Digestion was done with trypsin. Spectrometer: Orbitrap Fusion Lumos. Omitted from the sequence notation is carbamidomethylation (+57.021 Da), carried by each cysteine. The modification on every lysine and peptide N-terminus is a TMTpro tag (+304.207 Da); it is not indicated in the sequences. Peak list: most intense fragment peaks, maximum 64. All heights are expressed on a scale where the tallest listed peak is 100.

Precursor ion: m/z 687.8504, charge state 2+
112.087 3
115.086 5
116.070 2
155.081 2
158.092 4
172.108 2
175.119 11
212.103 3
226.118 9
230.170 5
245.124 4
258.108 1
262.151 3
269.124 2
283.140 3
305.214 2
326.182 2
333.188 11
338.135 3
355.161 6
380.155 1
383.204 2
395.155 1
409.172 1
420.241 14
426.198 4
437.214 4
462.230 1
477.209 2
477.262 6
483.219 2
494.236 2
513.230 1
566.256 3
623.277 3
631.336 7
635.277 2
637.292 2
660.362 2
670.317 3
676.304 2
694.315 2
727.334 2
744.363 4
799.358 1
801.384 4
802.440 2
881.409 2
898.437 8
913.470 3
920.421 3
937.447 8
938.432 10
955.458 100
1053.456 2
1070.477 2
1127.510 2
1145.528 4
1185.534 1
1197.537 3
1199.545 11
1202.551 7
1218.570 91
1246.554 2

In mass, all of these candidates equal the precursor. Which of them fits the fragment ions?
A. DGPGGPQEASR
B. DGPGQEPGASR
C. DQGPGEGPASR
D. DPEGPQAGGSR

A fits best. Number of matched b and y ions: 12 for A, 10 for B, 5 for C and 4 for D.

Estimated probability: 0.99
Peak identities: 955.46 y10, 420.24 b1, 333.19 y3, 175.12 y1, 938.43 y10-NH3, 226.12 internal-PQ, 898.44 y9, 937.45 y10-H2O, 631.34 b4, 355.16 internal-PQE, 477.26 b2, 801.38 y8, 744.36 y7, 426.20 internal-PQEA, 245.12 y2-NH3, 158.09 y1-NH3, 437.21 internal-PGGPQ, 283.14 internal-GPQ, 262.15 y2, 566.26 internal-PGGPQE, 212.10 internal-GPG, 670.32 y6-NH3, 112.09 imm. R-NH3, 913.47 b7, 881.41 y9-NH3, 155.08 internal-GP, 305.21 intact tag, 727.33 y7-NH3, 269.12 internal-GPGG, 258.11 internal-QE, 462.23 y4, 513.23 internal-PQEAS